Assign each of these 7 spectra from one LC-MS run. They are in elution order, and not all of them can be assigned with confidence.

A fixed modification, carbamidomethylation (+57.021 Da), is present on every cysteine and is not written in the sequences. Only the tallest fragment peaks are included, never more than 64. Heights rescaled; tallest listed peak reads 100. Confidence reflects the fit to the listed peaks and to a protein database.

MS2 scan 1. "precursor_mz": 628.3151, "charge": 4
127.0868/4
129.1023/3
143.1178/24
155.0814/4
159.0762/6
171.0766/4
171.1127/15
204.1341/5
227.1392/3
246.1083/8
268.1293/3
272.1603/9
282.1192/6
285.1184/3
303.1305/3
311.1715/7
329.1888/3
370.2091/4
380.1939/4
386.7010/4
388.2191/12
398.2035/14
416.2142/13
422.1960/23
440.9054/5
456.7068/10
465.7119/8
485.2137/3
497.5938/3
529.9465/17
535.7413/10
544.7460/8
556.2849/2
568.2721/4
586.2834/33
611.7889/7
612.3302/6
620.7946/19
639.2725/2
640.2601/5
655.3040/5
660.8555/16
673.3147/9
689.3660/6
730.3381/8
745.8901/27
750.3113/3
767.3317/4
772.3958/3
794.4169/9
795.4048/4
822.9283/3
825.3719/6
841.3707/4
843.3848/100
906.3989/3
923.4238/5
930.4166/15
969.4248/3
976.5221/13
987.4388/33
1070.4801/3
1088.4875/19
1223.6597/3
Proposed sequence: VGP(+15.99)P(+15.99)GPSGNAGPP(+15.99)GPP(+15.99)GPAGKEGGKGPR [0.15]; VGPP(+15.99)GP(+15.99)SGNAGPP(+15.99)GPP(+15.99)GPAGKEGGKGPR [0.15]
The doubt is over which residue is modified.
Matched peaks, assuming the first: y13 at 1223.6597; y13++ at 612.3302; y14++ at 660.8555; y14+++ at 440.9054; y15++ at 689.3660; y16++ at 745.8901; y16+++ at 497.5938; y17++ at 794.4169; y17+++ at 529.9465; y18++ at 822.9283; b11 at 923.4238; b11-NH3 at 906.3989; a2 at 129.1023; int. P(+15.99)GP at 268.1293

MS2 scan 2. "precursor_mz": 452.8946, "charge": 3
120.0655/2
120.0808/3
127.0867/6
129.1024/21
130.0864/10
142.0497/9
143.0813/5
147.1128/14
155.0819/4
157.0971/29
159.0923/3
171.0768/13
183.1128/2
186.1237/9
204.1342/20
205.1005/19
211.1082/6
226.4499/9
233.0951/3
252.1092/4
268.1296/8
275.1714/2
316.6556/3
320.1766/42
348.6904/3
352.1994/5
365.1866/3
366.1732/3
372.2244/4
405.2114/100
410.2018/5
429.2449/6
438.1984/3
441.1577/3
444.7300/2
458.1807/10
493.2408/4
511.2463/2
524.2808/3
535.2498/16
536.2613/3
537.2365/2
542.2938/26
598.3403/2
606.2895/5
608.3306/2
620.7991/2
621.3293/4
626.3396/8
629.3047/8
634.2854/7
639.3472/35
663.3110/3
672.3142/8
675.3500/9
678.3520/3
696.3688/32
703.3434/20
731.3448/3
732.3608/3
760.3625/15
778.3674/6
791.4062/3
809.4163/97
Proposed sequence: VWRPSPPTCEK [0.90]
Mass error: -2.7 ppm; Taxon: Homo sapiens
Matched peaks: y1 at 147.1128; y4 at 537.2365; y5 at 634.2854; y6 at 731.3448; y6++ at 366.1732; y9++ at 536.2613; y10++ at 629.3047; b5 at 626.3396; y1-H2O at 129.1024; y1-NH3 at 130.0864; b5-H2O at 608.3306; imm. W at 159.0923

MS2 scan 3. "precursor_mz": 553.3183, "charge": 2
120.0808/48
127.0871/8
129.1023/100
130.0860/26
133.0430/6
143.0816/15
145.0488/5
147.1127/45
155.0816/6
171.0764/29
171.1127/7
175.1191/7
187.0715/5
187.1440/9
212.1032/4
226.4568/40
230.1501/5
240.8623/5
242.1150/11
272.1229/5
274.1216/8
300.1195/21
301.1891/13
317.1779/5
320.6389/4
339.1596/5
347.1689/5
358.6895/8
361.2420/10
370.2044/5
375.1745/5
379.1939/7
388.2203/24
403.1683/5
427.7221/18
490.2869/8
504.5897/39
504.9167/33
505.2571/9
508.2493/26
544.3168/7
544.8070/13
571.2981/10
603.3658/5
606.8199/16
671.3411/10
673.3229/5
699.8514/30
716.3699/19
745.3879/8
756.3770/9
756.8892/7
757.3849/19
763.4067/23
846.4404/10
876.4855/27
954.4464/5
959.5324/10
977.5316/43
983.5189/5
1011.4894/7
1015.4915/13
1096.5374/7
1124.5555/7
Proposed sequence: KTICIETIK [0.99]
Mass error: +0.7 ppm; Taxon: Homo sapiens
Matched peaks: y1 at 147.1127; y3 at 361.2420; y4 at 490.2869; y5 at 603.3658; y6 at 763.4067; y7 at 876.4855; y8 at 977.5316; b2 at 230.1501; b6 at 745.3879; b7 at 846.4404; b8 at 959.5324; y1-H2O at 129.1023; y1-NH3 at 130.0860; precursor-H2O++ at 544.3168; precursor-NH3++ at 544.8070; imm. C(cam) at 133.0430

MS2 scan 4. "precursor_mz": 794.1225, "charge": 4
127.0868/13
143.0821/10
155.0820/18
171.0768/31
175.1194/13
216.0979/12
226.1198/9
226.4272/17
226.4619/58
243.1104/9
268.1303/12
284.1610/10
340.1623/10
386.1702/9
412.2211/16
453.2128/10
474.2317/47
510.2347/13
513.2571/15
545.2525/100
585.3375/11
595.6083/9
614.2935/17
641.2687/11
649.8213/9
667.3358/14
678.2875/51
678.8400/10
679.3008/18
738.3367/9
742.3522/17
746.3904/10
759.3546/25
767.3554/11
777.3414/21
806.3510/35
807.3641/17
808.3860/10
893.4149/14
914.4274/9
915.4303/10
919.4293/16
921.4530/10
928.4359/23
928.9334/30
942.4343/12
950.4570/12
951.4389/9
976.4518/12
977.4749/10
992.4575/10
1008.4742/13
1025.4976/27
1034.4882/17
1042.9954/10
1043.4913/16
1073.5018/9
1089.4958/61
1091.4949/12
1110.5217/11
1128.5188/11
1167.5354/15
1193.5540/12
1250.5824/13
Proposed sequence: GGAGPP(+15.99)GP(+15.99)EGGKGAAGPP(+15.99)GPP(+15.99)GAAGTP(+15.99)GLQGM(+15.99)P(+15.99)GER [0.30]
Matched peaks: y1 at 175.1194; y4 at 474.2317; y6 at 678.2875; y7 at 806.3510; y8 at 919.4293; y9 at 976.4518; y10 at 1089.4958; y10++ at 545.2525; b4 at 243.1104; b5 at 340.1623; b6 at 453.2128; b7 at 510.2347; b15 at 1193.5540; b16 at 1250.5824; b19++ at 759.3546; b23++ at 928.4359; b25++ at 992.4575; b26++ at 1042.9954; y6-CH4SO at 614.2935; y7-CH4SO at 742.3522; y10-CH4SO at 1025.4976; y10-CH4SO++ at 513.2571; b26-NH3++ at 1034.4882; int. GP-CO at 127.0868; int. AA at 143.0821; int. GP at 155.0820; int. P(+15.99)G at 171.0768; int. AGP at 226.1198; int. GPP(+15.99) at 268.1303; int. P(+15.99)GL at 284.1610; int. P(+15.99)GLQ at 412.2211; b23++ 13C at 928.9334; b26++ 13C at 1043.4913

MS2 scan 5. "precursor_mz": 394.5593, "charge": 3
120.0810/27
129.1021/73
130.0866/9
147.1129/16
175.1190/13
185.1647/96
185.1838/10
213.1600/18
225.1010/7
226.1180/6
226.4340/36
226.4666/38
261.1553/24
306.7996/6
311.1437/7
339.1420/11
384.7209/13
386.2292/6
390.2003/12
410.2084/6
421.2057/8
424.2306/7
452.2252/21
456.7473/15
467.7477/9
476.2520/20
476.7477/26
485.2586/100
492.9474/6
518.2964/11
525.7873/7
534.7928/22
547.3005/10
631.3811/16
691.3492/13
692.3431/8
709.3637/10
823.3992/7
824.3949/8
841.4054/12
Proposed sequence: LVGGSHLKENK [0.99]
Mass error: -0.3 ppm; Taxon: Homo sapiens
Matched peaks: y1 at 147.1129; y2 at 261.1553; y3 at 390.2003; y4 at 518.2964; y5 at 631.3811; y6++ at 384.7209; y8++ at 456.7473; y9++ at 485.2586; y10++ at 534.7928; b2 at 213.1600; y1-H2O at 129.1021; y1-NH3 at 130.0866; y9-H2O++ at 476.2520; y9-NH3++ at 476.7477; y10-H2O++ at 525.7873; a2 at 185.1647; int. GGSH at 339.1420

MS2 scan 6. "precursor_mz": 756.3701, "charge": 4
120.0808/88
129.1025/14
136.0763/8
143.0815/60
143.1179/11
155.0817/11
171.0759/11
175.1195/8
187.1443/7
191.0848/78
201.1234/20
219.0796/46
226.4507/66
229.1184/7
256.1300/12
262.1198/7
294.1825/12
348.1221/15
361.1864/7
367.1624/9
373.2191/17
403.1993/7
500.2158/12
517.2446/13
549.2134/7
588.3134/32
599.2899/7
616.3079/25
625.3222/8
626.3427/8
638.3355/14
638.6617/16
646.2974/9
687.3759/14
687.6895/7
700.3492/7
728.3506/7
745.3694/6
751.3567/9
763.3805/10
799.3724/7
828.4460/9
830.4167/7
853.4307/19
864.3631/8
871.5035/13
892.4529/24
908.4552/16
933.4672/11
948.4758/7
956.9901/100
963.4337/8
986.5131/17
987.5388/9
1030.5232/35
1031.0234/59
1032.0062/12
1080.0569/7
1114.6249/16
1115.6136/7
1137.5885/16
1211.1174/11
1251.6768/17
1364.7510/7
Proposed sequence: SMEPGTFNVFPCYQLHKDALVSQPTR [0.99]
Mass error: +1.2 ppm; Taxon: Homo sapiens
Matched peaks: y1 at 175.1195; y3 at 373.2191; y5 at 588.3134; y6 at 687.3759; y8 at 871.5035; y9 at 986.5131; y10 at 1114.6249; y11 at 1251.6768; y11++ at 626.3427; y12 at 1364.7510; y14++ at 828.4460; y15++ at 908.4552; y16++ at 956.9901; y16+++ at 638.3355; y17++ at 1030.5232; y18++ at 1080.0569; y23+++ at 892.4529; b2 at 219.0796; b3 at 348.1221; b8 at 864.3631; b9 at 963.4337; y16-NH3++ at 948.4758; a2 at 191.0848; int. PG at 155.0817; int. PGT at 256.1300; int. FN at 262.1198; int. FNV at 361.1864; int. PGTF at 403.1993; int. PCYQ at 549.2134; int. PGTFNV at 616.3079; imm. F at 120.0808; imm. Y at 136.0763; y17++ 13C at 1031.0234

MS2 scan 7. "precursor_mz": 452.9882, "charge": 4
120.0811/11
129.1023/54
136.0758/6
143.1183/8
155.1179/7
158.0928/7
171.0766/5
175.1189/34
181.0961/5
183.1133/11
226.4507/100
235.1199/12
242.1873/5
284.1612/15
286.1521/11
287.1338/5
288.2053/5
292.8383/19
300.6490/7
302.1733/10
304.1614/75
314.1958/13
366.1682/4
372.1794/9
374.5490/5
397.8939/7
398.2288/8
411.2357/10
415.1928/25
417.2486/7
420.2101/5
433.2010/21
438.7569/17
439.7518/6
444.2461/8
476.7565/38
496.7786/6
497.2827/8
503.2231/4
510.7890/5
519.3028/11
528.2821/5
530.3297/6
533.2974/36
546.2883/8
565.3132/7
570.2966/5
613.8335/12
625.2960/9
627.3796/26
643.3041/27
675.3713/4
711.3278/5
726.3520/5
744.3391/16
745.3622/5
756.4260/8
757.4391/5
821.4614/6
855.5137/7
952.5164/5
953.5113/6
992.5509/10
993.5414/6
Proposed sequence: not identified

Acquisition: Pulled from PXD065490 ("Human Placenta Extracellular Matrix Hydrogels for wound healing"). Sample source (organism): Homo sapiens. The sample: material: decellularized placental extracellular matrix. Digested with trypsin. Spectra from Orbitrap Exploris 480.